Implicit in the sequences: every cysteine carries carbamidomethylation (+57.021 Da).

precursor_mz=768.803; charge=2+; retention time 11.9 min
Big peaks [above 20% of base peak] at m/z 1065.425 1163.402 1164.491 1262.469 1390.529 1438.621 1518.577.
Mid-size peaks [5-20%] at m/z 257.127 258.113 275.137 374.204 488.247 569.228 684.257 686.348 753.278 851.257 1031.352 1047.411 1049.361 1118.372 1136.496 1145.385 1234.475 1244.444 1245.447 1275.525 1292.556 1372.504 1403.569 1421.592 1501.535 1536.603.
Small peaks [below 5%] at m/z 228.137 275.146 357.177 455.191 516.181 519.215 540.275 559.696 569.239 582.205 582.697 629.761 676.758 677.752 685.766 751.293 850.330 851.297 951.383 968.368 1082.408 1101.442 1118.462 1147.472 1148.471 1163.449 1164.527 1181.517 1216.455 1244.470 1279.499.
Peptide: HSTENDS(ph)PTNVQQ
Probability: 99%
Other possibilities: n/a
Mods: phosphorylation on S7
Chemical formula: C57H90N19O29P
Calculated mass: 1535.5889 Da
Explained intensity: 66%
Bonds covered: 8 of 12
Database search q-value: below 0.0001
Protein's organism: Homo sapiens
Stretches of unproven order: H1-E4, P8-T9
Peak labels: 275.137 = y2 +QQ; 374.204 = y3 +V; 488.247 = y4 +N; 686.348 = y6 +PT; 968.368 = y8 +DS(ph); 1082.408 = y9 +N; 455.191 = b4; 569.228 = b5 +N; 684.257 = b6 +D; 851.257 = b7 +S(ph); 1049.361 = b9 +PT; 1163.402 = b10 +N; 582.205 = b10^2; 1262.469 = b11 +V; 1390.529 = b12 +Q; 257.127 = y2-H2O; 357.177 = y3-NH3; 753.278 = b7-H3PO4; 850.330 = b8-H3PO4; 951.383 = b9-H3PO4; 1031.352 = b9-H2O; 516.181 = b9-H2O^2; 1065.425 = b10-H3PO4; 1145.385 = b10-H2O; 1164.491 = b11-H3PO4; 1244.470 = b11-H2O; 1245.447 = b11-NH3; 1292.556 = b12-H3PO4; 1234.475 = a11; 1536.603 = prec; 540.275 = internal PTNVQ

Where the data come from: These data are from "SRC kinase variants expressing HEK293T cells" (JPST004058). Species sampled: Homo sapiens. Experimental condition: strain: HEK293T; material: cell lysate; extract: TiO2 phosphopeptide enrichment. Protease: trypsin.